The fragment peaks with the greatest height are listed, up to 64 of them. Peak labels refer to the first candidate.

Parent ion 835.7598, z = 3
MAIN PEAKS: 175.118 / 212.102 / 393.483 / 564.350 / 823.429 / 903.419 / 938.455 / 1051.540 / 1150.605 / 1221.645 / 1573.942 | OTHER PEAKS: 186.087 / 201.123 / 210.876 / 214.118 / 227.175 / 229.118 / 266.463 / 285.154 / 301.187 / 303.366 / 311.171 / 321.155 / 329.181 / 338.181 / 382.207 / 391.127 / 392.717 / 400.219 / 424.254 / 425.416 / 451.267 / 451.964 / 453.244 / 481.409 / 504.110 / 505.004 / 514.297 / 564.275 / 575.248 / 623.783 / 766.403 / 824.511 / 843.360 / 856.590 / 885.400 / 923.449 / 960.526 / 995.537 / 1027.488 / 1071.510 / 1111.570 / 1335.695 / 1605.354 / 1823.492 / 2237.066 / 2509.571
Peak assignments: y_1 175.118, y_2 338.181, y_3 451.267, y_4 564.350, y_6 766.403, y_7 823.429, y_8 938.455, y_9 1051.540, y_10 1150.605, y_11 1221.645, y_12 1335.695, b_4 329.181, b_5 400.219, b_9 903.419, b_11 1071.510, y_2-NH3 321.155, b_3-H2O 212.102, b_4-H2O 311.171, b_5-H2O 382.207, b_9-H2O 885.400, a_4 301.187, internal NA 186.087, internal ID-CO 201.123, internal VN 214.118, internal II 227.175, internal ID 229.118, internal AVN 285.154, internal M(ox)DQ 391.127, internal PAVNA 453.244
Peptide matches:
* ASAVALM(ox)DQPAVNAVIDGSDIIYR | 0.99
Modified residues: oxidation on M7; Formula: C108H177N29O37S; Error: -0.2 ppm; Cleavages seen: 15 of 23; Protein match: Dihydrolipoyllysine-residue succinyltransferase component of 2-oxoglutarate dehydrogenase complex, mitochondrial (A0A3Q0KJW2); Residues: 260-283; Protein's organism: Schistosoma mansoni; Observed mass: 2504.258 Da

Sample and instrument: Sample: Schistosoma mansoni. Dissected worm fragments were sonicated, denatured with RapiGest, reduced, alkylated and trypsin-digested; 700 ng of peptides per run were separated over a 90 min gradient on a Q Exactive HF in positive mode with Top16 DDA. Recorded for this sample: material: esophageal fragment of adult worm; time: adult, 45 days after mouse infection. Protein digestion was performed with trypsin. Measurements were performed with Q Exactive HF as the instrument.